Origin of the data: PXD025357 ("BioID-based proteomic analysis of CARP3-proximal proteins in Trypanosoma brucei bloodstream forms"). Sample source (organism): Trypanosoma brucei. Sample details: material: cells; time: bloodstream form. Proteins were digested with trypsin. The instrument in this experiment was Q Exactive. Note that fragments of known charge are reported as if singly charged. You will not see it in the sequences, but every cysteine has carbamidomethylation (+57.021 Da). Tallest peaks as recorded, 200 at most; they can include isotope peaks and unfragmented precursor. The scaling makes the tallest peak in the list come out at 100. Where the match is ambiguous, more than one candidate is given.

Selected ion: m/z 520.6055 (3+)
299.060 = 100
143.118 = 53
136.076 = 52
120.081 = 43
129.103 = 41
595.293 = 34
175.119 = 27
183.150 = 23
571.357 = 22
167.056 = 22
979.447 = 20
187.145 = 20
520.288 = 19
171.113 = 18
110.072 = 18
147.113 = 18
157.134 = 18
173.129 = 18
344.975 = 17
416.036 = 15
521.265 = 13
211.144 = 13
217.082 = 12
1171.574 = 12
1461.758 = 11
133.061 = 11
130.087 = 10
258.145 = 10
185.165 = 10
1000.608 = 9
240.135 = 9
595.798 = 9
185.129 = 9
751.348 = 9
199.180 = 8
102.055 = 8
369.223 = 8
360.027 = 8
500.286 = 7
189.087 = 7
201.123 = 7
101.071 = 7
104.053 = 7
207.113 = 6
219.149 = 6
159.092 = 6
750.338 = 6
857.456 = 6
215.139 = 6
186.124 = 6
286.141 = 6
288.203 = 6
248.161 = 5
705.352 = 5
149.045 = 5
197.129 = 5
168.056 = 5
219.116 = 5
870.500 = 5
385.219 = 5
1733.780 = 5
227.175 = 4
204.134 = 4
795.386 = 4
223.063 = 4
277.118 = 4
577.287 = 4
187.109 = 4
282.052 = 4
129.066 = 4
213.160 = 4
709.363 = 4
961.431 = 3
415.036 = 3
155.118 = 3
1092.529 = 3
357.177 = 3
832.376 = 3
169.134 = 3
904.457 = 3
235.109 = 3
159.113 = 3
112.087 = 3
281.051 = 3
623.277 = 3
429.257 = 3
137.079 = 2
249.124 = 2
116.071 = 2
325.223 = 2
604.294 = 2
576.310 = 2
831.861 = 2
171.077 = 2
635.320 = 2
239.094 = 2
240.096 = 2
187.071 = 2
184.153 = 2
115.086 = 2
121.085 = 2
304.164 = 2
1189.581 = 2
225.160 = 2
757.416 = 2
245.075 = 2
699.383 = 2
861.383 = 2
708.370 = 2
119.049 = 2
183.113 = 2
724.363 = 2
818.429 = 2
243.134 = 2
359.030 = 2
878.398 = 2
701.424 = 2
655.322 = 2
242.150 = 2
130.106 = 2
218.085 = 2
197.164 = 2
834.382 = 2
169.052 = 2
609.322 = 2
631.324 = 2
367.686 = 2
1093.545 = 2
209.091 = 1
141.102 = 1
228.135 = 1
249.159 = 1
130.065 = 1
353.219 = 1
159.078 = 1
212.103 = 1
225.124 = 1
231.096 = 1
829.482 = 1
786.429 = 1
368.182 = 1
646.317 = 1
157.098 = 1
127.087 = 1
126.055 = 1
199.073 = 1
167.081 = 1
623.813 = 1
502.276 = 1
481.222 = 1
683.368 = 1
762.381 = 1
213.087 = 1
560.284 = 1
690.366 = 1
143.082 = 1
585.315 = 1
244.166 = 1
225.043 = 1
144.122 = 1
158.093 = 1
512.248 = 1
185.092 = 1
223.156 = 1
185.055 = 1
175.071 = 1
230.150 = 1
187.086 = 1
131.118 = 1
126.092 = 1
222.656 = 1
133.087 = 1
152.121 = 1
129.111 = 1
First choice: GLSLPLTQDSYHTK
Conf.: near certain
Matched intensity: 31%
Backbone bonds with an ion: 11 of 13
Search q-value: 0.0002
Annotation:
* 101.07 = imm. Q
* 110.07 = imm. H
* 116.07 = y2-NH3 2+
* 129.10 = y1-H2O
* 130.09 = y1-NH3
* 136.08 = imm. Y
* 137.08 = imm. Y M+1
* 143.12 = a2
* 144.12 = a2 M+1
* 147.11 = y1
* 171.11 = b2
* 230.15 = a3
* 240.14 = b3-H2O
* 248.16 = y2
* 258.15 = b3
* 353.22 = b4-H2O
* 385.22 = y3
* 481.22 = y8-H2O 2+
* 595.29 = y10 2+
* 595.80 = y10 2+ M+1
* 635.32 = y5
* 750.34 = y6
* 861.38 = y7-NH3
* 878.40 = y7
* 961.43 = y8-H2O
* 979.45 = y8
* 1092.53 = y9
* 1171.57 = y10-H2O
* 1189.58 = y10